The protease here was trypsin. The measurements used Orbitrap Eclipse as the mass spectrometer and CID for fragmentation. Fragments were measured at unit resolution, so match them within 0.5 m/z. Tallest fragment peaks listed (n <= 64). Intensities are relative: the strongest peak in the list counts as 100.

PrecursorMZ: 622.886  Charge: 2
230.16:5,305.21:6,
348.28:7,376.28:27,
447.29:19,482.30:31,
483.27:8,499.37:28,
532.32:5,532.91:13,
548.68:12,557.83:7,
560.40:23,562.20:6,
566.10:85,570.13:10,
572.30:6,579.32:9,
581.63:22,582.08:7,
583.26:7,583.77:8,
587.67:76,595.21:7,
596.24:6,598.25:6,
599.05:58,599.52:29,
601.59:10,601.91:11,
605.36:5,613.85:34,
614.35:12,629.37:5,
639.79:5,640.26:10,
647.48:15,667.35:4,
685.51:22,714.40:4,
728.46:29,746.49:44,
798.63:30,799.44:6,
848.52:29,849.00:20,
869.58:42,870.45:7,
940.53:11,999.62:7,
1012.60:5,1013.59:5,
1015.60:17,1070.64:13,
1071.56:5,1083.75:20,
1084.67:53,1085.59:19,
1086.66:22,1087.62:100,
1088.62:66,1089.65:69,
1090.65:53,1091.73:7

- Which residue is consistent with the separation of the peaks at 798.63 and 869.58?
  The separation is 70.95, consistent with alanine (A) at residue mass 71.04.

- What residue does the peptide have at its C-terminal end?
  Arginine (R).

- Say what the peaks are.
  - a1, 348.28
- b1, 376.28
- b2, 447.29
- y5-NH3, 482.30
- y5-NH3 M+1, 483.27
- y5, 499.37
- a3, 532.32
- b3, 560.40
- parent-H2O^2, 613.85
- b4-H2O, 629.37
- b4, 647.48
- y7-H2O, 667.35
- y7, 685.51
- b5-H2O, 728.46
- b5, 746.49
- y8, 798.63
- y8 M+1, 799.44
- y9, 869.58
- y9 M+1, 870.45
- b8, 999.62
- b9, 1070.64
- b9 M+1, 1071.56

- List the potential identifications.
  [TMTpro]-AALSVPGVAR
Confidence: very strong, 99%
Lower-ranked matches: none

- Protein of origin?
  Nucleopolyhedrovirus P10 family protein (KY5_1754, A0A291Q591), residues 165 to 174.

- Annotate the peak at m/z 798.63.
  The ion y8 accounts for m/z 798.63: the last 8 residues (LSVPGVAR), charge 1+.

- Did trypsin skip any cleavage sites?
  Zero.

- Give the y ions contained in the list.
  y5, y7, y8 and y9.